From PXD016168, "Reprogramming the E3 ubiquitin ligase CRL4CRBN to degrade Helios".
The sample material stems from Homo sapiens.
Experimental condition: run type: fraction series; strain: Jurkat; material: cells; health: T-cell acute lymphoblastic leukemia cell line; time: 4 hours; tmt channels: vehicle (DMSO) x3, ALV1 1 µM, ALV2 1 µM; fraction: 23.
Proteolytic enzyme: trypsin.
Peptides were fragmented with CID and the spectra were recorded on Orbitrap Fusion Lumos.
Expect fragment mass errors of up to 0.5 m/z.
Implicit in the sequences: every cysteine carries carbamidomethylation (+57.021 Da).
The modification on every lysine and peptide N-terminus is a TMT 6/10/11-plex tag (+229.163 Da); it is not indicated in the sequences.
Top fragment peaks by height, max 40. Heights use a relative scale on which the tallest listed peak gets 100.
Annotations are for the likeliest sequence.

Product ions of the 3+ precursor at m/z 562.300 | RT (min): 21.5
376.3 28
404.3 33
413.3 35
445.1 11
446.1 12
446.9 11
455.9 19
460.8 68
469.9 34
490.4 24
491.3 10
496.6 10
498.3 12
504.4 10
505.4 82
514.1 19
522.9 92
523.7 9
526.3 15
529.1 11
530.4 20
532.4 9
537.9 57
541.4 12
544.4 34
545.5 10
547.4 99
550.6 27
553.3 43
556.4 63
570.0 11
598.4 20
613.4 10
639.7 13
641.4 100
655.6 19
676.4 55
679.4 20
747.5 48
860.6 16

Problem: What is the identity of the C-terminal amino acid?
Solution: The residue is lysine (K).

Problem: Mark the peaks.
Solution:
376.3: y1 +K
490.4: y2 +N
547.4: y3 +G
676.4: y4 +E
747.5: y5 +A
860.6: y6 +L
522.9: y8++ +PS
504.4: b2 +CN
641.4: b3 +H
413.3: b5++ +PS
469.9: b6++ +L
505.4: b7++ +A
570.0: b8++ +E
598.4: b9++ +G
655.6: b10++ +N
530.4: y3-NH3
613.4: a3
556.4: prec-H2O+++
491.3: y2 isotope

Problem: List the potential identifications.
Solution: CNHPSLAEGNK (confident, 99%)

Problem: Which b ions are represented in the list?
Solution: b2, b3, b5, b6, b7, b8, b9 and b10.